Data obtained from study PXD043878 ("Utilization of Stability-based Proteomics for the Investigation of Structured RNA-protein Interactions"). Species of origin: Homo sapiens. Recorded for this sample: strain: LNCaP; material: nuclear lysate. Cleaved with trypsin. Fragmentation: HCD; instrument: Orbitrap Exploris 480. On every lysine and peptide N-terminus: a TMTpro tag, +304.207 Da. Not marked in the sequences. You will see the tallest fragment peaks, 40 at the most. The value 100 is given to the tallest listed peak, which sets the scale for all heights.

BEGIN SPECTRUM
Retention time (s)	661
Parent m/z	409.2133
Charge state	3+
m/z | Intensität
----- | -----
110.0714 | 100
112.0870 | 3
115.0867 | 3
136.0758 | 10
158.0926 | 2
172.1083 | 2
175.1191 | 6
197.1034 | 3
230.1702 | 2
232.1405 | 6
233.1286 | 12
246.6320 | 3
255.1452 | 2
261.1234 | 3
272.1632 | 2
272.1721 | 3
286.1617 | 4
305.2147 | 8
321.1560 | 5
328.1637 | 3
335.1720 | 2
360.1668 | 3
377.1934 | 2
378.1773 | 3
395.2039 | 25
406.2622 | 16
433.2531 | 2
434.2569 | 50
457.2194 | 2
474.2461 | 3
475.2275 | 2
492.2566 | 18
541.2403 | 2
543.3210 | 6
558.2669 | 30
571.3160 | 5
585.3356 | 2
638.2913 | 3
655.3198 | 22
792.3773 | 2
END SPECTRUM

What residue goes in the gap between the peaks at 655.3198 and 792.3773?
The residue mass of histidine (H) is 137.0589, which matches the gap of 137.0575.

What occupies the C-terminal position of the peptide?
Y (tyrosine).

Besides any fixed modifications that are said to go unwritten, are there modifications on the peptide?
Negative.

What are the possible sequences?
EHPYGRY [99%]

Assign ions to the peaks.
{"110.0714": "H immonium", "434.2569": "b1", "558.2669": "y4", "395.2039": "y3", "655.3198": "y5", "406.2622": "a1", "233.1286": "int(PY-CO)", "136.0758": "Y immonium", "305.2147": "whole tag", "543.3210": "a2", "571.3160": "b2", "321.1560": "y2-NH3", "286.1617": "b2++", "261.1234": "int(PY)", "638.2913": "y5-NH3", "378.1773": "y3-NH3", "328.1637": "y5++", "474.2461": "int(PYGR)", "112.0870": "R-NH3 immonium", "377.1934": "y3-H2O", "541.2403": "y4-NH3", "792.3773": "y6"}

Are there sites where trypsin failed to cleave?
Missed sites: 1, after R6.